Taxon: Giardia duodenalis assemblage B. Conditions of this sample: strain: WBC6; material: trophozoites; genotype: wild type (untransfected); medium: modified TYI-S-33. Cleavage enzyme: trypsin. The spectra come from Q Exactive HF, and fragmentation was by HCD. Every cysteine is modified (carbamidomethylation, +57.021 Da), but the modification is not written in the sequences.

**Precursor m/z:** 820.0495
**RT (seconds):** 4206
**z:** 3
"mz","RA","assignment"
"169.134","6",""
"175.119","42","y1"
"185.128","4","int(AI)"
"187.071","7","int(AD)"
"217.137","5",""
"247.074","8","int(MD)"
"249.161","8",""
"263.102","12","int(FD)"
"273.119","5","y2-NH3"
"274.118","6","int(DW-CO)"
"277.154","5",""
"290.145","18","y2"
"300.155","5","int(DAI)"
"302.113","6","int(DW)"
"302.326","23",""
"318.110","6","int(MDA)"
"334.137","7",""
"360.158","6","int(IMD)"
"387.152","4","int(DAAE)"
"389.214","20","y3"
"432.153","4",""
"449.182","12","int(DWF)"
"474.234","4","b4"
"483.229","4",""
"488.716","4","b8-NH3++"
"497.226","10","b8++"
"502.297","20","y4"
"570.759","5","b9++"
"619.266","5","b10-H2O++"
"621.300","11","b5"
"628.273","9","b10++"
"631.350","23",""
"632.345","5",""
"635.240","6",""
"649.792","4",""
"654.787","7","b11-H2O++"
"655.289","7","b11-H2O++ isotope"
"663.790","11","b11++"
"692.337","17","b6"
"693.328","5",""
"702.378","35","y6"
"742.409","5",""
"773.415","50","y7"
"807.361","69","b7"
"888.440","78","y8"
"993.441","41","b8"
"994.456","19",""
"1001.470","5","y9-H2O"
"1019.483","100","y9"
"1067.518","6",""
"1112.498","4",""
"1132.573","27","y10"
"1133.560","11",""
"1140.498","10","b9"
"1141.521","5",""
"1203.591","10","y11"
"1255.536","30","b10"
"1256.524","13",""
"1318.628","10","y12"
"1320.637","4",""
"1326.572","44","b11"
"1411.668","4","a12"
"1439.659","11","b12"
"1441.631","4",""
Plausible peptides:
* TRDTFADWFDAIMDAAELVDR [99%]
Formula: C108H160N28O36S | Theoretical neutral mass: 2457.1271 Da | Matched intensity: 82% | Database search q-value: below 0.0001 | From protein: proline--tRNA ligase (QR46_4583, A0A132NN40) | Taxon: Giardia duodenalis